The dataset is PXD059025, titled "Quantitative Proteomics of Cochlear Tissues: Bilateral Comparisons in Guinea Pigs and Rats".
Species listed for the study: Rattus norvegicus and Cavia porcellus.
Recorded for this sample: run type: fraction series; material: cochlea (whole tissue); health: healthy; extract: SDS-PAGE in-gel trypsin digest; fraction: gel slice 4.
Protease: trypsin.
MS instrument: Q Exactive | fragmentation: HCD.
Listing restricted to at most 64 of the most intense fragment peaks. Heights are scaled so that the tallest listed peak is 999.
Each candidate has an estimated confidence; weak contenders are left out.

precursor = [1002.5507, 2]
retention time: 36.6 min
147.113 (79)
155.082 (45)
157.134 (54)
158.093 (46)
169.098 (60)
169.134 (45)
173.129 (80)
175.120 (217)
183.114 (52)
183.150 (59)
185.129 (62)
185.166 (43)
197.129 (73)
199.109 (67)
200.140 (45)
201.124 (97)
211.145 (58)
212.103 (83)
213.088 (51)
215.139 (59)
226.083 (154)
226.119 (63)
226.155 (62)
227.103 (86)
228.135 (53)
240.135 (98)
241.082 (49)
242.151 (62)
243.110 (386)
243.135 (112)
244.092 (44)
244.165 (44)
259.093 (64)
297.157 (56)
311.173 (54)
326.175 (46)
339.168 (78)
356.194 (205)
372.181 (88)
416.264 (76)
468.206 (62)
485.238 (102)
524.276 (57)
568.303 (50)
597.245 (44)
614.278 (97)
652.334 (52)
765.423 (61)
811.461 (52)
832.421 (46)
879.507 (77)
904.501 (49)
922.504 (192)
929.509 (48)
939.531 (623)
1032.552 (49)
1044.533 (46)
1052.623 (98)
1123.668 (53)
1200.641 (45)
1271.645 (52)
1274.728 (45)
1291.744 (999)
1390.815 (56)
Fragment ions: 175.12 [y1 +R] | 416.26 [y3 +QL] | 939.53 [y8] | 1052.62 [y9 +L] | 1291.74 [y12 +PAA] | 1390.82 [y13 +V] | 243.11 [b2 +NQ] | 356.19 [b3 +L] | 485.24 [b4 +E] | 614.28 [b5 +E] | 158.09 [y1-NH3] | 922.50 [y8-NH3] | 1274.73 [y12-NH3] | 226.08 [b2-NH3] | 339.17 [b3-NH3] | 157.13 [int. AL-CO] | 169.10 [int. PA] | 169.13 [int. VP-CO] | 173.13 [int. SL-CO] | 183.11 [int. SL-H2O] | 183.15 [int. LP-CO] | 185.13 [int. AL] | 197.13 [int. VP] | 201.12 [int. SL] | 211.15 [int. LP] | 215.14 [int. LE-CO] | 240.14 [int. PAA] | 241.08 [int. EE-H2O] | 242.15 [int. QL] | 243.14 [int. LE] | 259.09 [int. EE] | 326.18 [int. EVP] | 372.18 [int. LEE] | 524.28 [int. PPSLE] | 652.33 [int. PPSLEQ]
Putative IDs:
* NQLEEVPAALPPSLEQLR: secure
Theoretical neutral mass: 2003.0688 Da
Mass error: +9.0 ppm
Explained intensity: 74%
Backbone bonds with an ion: 9 of 17
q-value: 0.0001
Protein match: Proline and arginine rich end leucine rich repeat protein (PRELP, A0A286XFW4)
Species: Cavia porcellus
Order not shown by the fragments: N1-Q2, P7-A9, P11-E15, Q16-L17